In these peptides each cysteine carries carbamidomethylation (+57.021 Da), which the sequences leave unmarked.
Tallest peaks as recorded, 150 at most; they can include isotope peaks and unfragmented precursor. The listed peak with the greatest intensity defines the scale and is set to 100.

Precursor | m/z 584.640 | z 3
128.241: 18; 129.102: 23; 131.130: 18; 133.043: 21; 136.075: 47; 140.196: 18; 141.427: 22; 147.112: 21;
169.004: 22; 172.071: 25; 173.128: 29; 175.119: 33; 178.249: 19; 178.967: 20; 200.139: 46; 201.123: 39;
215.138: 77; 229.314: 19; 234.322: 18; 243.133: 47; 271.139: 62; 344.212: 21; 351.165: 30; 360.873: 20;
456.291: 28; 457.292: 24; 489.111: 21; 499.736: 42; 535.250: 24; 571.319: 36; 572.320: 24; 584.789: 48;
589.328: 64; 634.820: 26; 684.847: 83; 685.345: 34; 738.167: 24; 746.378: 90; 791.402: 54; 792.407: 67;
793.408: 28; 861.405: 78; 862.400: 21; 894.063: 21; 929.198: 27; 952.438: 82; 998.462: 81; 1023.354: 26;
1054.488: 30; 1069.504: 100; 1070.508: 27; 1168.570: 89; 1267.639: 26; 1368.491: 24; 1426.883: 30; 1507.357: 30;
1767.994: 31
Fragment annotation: [(129.102, "a2"), (175.119, "y1"), (271.139, "b3"), (499.736, "y8++"), (535.250, "y9++"), (684.847, "y12++"), (685.345, "y12++ isotope"), (746.378, "y6"), (861.405, "y7"), (998.462, "y8"), (1069.504, "y9"), (1070.508, "y9 isotope"), (1168.570, "y10"), (1267.639, "y11")]
Best hit: VGNLTVVAHDNENLTR - near certain, 99%
Modified residues: none
Formula: C73H122N24O26
Share of listed intensity explained: 37%
Bonds covered: 9 of 15
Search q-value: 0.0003
Neutral mass: 1750.898 Da
Order not shown by the fragments: V1-N3, N11-T15

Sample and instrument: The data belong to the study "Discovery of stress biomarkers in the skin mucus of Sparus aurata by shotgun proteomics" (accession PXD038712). This sample is of Sparus aurata origin. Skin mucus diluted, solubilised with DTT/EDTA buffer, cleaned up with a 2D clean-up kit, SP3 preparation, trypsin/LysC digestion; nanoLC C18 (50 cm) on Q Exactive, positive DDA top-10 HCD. Proteins were subjected to digestion with trypsin. The instrument was Q Exactive.